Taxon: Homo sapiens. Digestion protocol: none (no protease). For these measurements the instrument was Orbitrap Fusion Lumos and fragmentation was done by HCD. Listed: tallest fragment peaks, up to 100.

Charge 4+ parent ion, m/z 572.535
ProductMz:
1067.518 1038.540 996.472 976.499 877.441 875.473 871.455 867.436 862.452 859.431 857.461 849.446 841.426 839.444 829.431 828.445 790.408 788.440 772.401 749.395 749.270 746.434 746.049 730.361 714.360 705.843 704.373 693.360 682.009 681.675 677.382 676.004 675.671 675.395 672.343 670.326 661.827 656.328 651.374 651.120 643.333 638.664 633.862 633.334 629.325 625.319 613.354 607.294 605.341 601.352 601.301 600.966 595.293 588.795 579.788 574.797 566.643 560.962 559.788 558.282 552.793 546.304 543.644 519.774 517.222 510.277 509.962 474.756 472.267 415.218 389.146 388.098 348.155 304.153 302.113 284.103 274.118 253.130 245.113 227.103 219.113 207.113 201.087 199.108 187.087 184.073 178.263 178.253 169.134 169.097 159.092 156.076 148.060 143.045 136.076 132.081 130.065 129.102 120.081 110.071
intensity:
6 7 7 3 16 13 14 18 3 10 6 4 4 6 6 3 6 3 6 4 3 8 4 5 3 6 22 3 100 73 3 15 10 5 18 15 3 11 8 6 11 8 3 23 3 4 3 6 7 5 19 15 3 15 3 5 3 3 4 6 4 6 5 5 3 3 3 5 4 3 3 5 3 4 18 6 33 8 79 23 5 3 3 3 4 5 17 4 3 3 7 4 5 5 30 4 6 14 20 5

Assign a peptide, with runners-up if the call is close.
DWSGRKVFAEYASFRLEPE
Certainty: 0.99

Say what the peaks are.
  120.081 immonium F
  136.076 immonium Y
  148.060 y1+
  159.092 immonium W
  201.087 int AE
  219.113 int FA
  227.103 y2-H2O+
  245.113 y2+
  274.118 a2+
  284.103 b2-H2O+
  302.113 b2+
  348.155 int FAE
  389.146 b3+
  415.218 b7++
  546.304 int FRLE
  579.788 b10-H2O++
  588.795 b10++
  600.966 b15+++
  601.301 b15+++ M+1
  638.664 b16+++
  670.326 b11++
  681.675 b17+++
  682.009 b17+++ M+1
  705.843 b12++
  730.361 b6+
  772.401 y6-H2O+
  790.408 y6+
  829.431 b7+
  859.431 y7-H2O+
  877.441 y7+
  976.499 b8+

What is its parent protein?
Angiopoietin-related protein 2 (ANGPTL2, Q9UKU9), residues 371 to 389.

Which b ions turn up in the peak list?
b2, b3, b6, b7, b8, b10, b11, b12, b15, b16 and b17.